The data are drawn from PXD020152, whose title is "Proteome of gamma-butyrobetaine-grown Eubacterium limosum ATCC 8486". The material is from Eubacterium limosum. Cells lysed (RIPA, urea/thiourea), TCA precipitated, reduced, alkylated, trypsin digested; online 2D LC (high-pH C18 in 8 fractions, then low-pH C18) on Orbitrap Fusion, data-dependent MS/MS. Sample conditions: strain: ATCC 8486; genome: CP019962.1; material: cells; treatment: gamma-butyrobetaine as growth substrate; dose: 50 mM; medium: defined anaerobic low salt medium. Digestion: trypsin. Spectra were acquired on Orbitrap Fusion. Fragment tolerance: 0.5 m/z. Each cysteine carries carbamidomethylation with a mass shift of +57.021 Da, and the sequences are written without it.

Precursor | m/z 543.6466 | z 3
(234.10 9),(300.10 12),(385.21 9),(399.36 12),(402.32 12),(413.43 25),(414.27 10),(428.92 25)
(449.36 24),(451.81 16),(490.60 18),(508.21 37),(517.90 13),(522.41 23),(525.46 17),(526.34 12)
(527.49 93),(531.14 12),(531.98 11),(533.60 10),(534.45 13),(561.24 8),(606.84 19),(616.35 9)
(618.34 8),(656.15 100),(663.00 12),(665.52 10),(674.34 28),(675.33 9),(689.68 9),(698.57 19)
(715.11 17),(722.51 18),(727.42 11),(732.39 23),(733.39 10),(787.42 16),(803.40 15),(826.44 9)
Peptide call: LSVVGTGIVANAEIASK
Estimated probability: 0.99
PTMs: none
Error: +2.1 ppm
Bond coverage: 10 of 16
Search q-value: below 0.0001
Stretches of unproven order: L1-S2, G5-G7, A12-I14, S16-K17
Interpreted peaks: 234.10: y2; 300.10: b3; 399.36: b4; 402.32: y8²⁺; 449.36: b10²⁺; 451.81: y9²⁺; 508.21: y10²⁺; 618.34: y6; 663.00: b14²⁺; 665.52: y14²⁺; 698.57: b15²⁺; 715.11: y15²⁺; 727.42: b8; 732.39: y7; 733.39: y7 isotope; 803.40: y8; 826.44: b9